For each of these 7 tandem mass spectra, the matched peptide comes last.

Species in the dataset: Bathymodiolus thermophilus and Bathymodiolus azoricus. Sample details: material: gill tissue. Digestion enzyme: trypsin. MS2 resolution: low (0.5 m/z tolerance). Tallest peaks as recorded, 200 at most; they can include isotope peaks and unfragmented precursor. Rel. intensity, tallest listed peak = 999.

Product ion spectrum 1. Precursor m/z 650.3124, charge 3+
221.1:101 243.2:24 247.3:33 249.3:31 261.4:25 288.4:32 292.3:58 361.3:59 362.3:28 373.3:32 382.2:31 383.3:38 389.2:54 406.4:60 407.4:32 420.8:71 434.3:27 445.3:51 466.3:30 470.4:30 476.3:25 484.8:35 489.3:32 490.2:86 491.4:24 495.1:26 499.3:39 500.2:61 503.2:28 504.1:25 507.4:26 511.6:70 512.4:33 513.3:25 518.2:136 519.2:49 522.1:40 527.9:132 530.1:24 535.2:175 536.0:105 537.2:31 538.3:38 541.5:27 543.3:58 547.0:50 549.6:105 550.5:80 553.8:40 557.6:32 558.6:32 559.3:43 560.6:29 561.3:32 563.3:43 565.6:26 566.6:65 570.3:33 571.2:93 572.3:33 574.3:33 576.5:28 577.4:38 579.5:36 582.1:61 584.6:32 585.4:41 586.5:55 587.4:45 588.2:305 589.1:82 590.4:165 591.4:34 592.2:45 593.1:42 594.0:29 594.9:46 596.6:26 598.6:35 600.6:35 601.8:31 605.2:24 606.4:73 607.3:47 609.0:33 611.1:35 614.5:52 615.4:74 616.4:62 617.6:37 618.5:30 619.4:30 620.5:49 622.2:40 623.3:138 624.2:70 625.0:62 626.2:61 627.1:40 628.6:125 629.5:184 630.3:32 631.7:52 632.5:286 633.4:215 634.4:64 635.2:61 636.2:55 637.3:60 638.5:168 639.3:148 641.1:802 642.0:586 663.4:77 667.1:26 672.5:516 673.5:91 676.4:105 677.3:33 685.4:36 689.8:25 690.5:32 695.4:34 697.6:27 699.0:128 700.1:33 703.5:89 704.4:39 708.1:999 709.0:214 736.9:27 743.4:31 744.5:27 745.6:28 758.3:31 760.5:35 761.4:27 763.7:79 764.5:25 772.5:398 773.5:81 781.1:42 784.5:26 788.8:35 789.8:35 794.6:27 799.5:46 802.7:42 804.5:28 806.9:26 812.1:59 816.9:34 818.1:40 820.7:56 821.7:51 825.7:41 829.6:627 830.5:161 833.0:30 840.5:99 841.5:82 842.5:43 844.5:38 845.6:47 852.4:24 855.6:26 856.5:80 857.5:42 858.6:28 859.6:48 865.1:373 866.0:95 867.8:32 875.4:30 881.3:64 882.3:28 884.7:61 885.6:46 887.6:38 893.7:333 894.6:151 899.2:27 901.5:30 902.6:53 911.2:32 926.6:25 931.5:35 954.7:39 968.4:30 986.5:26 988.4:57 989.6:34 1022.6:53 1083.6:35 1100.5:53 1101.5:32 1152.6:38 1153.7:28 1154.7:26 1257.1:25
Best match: YGANEASSDTIHISEINK - 99%
Mods: none | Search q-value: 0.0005
What each peak is: b2 at 221.1, b5-NH3 at 518.2, b5-NH3 iso1 at 519.2, y9^2+ at 527.9, b5 at 535.2, b6-H2O at 588.2, b6-H2O iso1 at 589.1, y5 at 590.4, y5 iso1 at 591.4, y12^2+ at 672.5, b7-NH3 at 676.4, b7-NH3 iso1 at 677.3, y13-H2O^2+ at 699.0, y6 at 703.5, y6 iso1 at 704.4, y13^2+ at 708.1, y14^2+ at 772.5, y15^2+ at 829.6, y7 at 840.5, y16^2+ at 865.1, y17^2+ at 893.7

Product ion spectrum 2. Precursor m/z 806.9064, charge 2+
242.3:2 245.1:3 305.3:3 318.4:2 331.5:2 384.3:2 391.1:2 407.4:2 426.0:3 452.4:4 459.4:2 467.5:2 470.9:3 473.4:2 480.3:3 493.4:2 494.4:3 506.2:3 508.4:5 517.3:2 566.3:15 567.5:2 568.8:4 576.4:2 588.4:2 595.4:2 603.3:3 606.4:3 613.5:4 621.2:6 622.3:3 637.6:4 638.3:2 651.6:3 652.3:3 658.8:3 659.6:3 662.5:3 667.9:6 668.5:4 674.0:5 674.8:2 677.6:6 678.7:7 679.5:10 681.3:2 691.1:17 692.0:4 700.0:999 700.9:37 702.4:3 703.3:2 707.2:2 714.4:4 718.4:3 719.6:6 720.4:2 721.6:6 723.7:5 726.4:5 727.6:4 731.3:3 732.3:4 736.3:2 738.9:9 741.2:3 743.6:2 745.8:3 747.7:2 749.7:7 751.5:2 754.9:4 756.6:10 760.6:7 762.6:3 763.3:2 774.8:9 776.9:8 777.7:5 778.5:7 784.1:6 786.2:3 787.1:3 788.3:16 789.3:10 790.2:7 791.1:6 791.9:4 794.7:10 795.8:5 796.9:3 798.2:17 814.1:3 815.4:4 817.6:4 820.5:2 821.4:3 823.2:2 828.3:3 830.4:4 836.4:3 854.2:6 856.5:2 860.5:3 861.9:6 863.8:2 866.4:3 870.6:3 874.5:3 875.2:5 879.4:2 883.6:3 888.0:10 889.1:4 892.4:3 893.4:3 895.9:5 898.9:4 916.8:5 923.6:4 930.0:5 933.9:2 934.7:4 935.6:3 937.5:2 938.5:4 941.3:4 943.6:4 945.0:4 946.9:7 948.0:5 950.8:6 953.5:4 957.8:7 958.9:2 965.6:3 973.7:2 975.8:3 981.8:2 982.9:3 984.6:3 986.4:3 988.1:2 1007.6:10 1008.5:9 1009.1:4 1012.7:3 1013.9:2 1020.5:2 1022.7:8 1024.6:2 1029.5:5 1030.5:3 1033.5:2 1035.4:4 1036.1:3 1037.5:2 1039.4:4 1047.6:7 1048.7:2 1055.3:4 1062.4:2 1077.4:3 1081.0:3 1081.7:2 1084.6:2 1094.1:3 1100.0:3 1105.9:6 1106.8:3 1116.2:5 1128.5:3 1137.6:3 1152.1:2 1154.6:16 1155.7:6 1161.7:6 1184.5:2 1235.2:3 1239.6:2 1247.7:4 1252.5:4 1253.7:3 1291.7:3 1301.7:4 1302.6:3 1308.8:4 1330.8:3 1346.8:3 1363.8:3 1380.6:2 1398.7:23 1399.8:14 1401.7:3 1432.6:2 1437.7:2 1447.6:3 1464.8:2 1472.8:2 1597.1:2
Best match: TLPM[Oxidation]FNDVLNFASK - 90%
Mods: oxidation on M4 | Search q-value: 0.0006
What each peak is: y12^2+ at 700.0, y12 at 1398.7, y12 iso1 at 1399.8

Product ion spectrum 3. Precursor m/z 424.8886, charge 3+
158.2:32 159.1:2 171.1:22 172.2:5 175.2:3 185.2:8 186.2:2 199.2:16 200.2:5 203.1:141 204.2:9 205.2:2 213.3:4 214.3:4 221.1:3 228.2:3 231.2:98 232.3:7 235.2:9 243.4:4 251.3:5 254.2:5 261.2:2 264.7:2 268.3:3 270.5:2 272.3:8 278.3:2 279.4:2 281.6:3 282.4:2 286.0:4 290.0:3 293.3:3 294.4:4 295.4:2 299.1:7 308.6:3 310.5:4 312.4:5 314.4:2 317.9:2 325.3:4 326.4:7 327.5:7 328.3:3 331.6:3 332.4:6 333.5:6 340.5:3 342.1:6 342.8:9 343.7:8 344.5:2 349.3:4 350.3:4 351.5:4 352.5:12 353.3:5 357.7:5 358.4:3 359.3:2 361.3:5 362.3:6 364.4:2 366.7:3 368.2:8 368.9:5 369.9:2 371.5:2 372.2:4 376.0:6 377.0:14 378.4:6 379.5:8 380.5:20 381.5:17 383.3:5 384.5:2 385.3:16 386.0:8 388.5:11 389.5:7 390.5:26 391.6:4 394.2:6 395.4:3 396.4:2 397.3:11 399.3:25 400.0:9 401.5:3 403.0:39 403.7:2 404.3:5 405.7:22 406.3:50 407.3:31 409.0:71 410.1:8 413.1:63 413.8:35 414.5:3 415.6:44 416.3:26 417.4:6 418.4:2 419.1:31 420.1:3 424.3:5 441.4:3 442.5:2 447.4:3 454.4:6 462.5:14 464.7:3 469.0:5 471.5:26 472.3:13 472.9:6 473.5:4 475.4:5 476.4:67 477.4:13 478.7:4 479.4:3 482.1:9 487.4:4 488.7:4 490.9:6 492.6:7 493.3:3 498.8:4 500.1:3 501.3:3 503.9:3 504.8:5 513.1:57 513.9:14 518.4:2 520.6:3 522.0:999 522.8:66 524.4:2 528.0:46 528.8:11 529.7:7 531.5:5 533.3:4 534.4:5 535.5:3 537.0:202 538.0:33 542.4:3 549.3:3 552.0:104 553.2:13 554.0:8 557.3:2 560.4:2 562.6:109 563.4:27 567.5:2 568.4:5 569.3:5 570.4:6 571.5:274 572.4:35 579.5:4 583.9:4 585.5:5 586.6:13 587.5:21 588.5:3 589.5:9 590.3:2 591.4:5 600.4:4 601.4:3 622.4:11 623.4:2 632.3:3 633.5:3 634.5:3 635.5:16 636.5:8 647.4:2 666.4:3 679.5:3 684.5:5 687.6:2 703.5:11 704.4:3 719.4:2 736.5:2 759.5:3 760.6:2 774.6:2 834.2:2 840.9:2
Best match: MVTTHNLGFPR - 98%
Mods: none | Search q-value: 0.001
What each peak is: y1-NH3 at 158.2, a2 at 203.1, b2 at 231.2, b7^2+ at 399.3, y8^2+ at 471.5, y4 at 476.4, y4 iso1 at 477.4, y9^2+ at 522.0, y10-H2O^2+ at 562.6, y10^2+ at 571.5

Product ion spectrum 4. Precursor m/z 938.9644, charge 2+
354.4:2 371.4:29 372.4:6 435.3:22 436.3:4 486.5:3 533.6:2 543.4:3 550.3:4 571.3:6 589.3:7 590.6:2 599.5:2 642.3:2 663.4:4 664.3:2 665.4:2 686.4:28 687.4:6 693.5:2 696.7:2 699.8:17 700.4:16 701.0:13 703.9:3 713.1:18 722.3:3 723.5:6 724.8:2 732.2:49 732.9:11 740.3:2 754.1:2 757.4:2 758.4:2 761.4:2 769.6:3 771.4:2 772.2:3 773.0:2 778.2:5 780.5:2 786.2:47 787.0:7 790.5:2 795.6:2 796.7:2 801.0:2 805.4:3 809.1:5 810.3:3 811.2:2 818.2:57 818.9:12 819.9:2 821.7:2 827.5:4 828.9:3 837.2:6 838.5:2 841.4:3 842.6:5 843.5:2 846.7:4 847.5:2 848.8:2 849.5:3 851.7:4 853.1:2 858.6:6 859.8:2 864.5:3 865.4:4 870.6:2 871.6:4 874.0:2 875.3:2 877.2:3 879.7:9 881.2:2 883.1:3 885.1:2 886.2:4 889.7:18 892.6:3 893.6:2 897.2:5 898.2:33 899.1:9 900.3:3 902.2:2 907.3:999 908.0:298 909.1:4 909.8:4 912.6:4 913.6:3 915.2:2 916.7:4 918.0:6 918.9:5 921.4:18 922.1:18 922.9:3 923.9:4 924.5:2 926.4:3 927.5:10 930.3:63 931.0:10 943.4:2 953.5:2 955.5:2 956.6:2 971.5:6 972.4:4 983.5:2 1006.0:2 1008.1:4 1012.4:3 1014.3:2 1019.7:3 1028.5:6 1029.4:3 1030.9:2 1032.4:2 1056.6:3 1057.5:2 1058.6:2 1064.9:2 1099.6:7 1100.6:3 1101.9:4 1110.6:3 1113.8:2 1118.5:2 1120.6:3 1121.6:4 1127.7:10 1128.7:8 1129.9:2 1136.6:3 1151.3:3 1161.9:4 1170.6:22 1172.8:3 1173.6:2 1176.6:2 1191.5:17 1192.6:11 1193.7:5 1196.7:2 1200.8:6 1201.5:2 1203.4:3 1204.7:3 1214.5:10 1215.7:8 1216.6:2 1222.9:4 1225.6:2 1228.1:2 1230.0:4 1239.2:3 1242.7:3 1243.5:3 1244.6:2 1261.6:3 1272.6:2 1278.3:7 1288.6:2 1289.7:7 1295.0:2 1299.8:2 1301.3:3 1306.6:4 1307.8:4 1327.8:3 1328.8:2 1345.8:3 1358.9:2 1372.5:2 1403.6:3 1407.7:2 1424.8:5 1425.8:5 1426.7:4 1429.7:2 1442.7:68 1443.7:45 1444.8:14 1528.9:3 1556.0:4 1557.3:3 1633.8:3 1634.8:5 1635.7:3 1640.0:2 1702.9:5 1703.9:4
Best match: LEGDRDATLGWIDIM[Oxidation]R - 90%
Mods: oxidation on M15 | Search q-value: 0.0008
What each peak is: y3 at 435.3, y3 iso1 at 436.3, b6 at 686.4, b6 iso1 at 687.4, y12^2+ at 732.2, y14^2+ at 818.2, p-H2O^2+ at 930.3, b13 at 1442.7, b13 iso1 at 1443.7

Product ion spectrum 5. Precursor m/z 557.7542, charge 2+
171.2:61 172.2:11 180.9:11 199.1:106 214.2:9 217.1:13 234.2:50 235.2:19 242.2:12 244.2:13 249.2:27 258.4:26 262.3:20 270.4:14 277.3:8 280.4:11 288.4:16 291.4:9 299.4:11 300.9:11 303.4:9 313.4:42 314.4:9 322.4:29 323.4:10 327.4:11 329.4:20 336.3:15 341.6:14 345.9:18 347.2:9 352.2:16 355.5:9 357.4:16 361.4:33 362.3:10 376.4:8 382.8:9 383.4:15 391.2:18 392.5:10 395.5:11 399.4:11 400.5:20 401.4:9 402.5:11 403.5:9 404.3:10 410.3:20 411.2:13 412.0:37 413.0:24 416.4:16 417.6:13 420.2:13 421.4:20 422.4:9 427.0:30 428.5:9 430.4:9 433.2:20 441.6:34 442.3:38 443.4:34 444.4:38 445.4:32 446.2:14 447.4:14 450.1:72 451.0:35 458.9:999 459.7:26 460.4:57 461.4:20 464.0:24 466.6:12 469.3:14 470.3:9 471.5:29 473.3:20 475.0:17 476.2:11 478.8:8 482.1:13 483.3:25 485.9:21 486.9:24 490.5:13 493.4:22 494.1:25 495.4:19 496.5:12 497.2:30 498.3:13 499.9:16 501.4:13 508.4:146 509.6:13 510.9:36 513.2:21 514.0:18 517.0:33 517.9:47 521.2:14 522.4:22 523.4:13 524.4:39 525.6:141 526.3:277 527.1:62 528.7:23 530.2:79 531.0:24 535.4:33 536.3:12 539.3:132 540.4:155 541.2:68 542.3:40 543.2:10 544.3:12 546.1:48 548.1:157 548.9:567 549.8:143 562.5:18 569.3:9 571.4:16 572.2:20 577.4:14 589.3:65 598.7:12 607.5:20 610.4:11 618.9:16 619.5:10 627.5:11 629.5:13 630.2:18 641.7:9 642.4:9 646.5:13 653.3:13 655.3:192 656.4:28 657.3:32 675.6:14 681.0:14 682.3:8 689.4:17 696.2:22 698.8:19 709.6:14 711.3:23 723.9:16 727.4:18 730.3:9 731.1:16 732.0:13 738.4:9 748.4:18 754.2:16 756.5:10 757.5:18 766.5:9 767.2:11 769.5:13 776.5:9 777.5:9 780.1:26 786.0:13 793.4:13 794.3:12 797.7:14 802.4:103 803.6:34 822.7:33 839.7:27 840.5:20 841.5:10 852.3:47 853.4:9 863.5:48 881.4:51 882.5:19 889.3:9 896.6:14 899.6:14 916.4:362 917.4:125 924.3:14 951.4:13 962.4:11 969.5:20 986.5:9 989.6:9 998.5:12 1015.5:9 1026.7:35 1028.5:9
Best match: VVNM[Oxidation]EGM[Oxidation]FR - 98%
Mods: oxidation on M4 and oxidation on M7 | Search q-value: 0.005
What each peak is: a2 at 171.2, b2 at 199.1, b3 at 313.4, b4-H2O at 442.3, y7^2+ at 458.9, b4 at 460.4, b4 iso1 at 461.4, y8^2+ at 508.4, y4 at 526.3, p-H2O^2+ at 548.9, b5 at 589.3, y5 at 655.3, y5 iso1 at 656.4, y6 at 802.4, y6 iso1 at 803.6, y7 at 916.4, y7 iso1 at 917.4

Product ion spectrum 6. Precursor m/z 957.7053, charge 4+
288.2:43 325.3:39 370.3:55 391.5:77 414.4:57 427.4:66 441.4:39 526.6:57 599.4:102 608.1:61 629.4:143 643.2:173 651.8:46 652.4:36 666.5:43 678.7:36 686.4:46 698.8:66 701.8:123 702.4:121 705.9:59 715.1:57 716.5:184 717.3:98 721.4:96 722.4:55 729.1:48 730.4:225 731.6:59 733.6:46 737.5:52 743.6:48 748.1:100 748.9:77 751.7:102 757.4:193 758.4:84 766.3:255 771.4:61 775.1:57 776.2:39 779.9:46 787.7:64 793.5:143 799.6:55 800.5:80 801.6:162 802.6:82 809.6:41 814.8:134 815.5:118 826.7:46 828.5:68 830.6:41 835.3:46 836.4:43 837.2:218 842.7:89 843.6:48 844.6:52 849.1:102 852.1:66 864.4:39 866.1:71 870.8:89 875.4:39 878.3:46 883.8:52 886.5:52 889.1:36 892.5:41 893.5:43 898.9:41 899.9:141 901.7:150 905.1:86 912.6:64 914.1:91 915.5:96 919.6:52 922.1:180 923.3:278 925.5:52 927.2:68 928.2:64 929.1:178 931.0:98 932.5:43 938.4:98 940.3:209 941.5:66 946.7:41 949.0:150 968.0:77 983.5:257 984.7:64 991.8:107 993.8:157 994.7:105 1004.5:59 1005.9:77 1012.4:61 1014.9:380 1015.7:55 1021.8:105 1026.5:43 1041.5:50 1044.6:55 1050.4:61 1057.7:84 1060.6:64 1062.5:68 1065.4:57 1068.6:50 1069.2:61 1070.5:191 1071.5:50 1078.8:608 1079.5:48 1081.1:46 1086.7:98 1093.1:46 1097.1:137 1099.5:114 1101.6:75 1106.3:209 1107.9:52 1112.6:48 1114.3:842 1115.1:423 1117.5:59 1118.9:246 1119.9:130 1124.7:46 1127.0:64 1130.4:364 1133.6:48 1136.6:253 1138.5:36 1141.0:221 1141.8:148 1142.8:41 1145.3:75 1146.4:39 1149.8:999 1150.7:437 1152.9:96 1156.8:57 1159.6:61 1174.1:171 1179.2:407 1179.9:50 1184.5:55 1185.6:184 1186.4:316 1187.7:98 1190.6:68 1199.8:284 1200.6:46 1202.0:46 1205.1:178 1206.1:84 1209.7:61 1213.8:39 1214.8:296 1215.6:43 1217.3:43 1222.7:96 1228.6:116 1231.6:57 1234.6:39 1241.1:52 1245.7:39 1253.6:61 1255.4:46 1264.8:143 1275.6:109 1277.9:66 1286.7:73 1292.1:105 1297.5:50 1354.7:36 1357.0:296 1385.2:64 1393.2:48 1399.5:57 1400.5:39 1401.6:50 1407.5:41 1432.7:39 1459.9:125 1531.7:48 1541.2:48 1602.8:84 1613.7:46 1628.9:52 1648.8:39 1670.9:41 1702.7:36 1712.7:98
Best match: TDASTNANNKVDAEVAAQNAITGIGKNDYDNGTAEFK - 90%
Mods: none | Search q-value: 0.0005
What each peak is: b3 at 288.2, b7-H2O at 643.2, b14^2+ at 716.5, y7 at 766.3, b16^2+ at 801.6, y26^3+ at 905.1, y17^2+ at 922.1, b28^3+ at 929.1, b29^3+ at 983.5, b20^2+ at 993.8, y19^2+ at 1014.9, b30^3+ at 1021.8, y20^2+ or b32^3+ at 1078.8, b11-NH3 at 1099.5, y21^2+ at 1114.3, y22^2+ at 1149.8, y10 at 1159.6, b35^3+ at 1179.2, b24^2+ at 1185.6, b12 at 1231.6, y26^2+ at 1357.0, y12 at 1401.6, y15 at 1628.9, y16-NH3 at 1712.7

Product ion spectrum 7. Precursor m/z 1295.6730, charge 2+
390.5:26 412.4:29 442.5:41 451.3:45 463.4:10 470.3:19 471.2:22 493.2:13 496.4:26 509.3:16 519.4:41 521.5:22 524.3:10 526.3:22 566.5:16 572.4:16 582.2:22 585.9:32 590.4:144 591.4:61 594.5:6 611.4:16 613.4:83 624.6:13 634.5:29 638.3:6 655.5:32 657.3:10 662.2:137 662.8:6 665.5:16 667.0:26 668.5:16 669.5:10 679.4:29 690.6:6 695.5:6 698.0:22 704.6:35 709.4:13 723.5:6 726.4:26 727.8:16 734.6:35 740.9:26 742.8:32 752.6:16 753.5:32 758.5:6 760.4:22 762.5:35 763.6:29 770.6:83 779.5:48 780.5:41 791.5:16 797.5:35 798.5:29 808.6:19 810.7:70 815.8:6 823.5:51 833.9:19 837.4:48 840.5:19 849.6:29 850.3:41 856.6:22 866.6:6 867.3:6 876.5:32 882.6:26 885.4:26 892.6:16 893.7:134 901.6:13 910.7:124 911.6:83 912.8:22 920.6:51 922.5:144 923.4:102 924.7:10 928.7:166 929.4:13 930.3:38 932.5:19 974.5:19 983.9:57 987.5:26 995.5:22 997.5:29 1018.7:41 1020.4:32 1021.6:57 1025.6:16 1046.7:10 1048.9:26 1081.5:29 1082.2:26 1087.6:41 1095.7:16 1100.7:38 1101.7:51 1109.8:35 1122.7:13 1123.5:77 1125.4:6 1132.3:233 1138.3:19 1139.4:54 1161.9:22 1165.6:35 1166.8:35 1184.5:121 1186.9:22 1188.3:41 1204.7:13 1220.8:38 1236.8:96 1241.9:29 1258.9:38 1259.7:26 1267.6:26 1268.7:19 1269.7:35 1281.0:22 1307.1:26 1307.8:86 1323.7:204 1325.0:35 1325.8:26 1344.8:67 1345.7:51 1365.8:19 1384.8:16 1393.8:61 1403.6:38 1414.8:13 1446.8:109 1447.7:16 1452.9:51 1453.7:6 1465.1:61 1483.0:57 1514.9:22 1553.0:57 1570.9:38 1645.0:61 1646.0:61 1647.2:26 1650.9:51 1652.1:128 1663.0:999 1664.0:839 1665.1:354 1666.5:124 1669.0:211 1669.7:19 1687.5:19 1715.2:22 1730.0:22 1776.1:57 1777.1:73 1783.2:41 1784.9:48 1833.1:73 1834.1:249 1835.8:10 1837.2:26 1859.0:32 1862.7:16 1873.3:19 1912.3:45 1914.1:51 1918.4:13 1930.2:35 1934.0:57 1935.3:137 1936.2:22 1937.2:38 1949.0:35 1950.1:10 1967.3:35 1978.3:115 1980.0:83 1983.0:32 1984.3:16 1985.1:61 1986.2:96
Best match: TNLTGGITGLPLESQSVNFAPTSASK - 99%
Mods: none | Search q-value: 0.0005
What each peak is: b6-H2O at 526.3, y6 at 590.4, y6 iso1 at 591.4, b9-H2O at 797.5, b10-H2O at 910.7, y9 at 922.5, y9 iso1 at 923.4, b10 at 928.7, y10 at 1021.6, y12 at 1236.8, y13 at 1323.7, y14 at 1452.9, y14 iso1 at 1453.7, b15 at 1483.0, y16-H2O at 1645.0, y16-H2O iso1 at 1646.0, b17-H2O at 1650.9, b17-NH3 at 1652.1, y16 at 1663.0, y16 iso1 at 1664.0, b17 at 1669.0, y17 at 1776.1, y17 iso1 at 1777.1, b18 at 1783.2, y18 at 1833.1, b19 at 1930.2, y19 at 1934.0, b20-H2O at 1983.0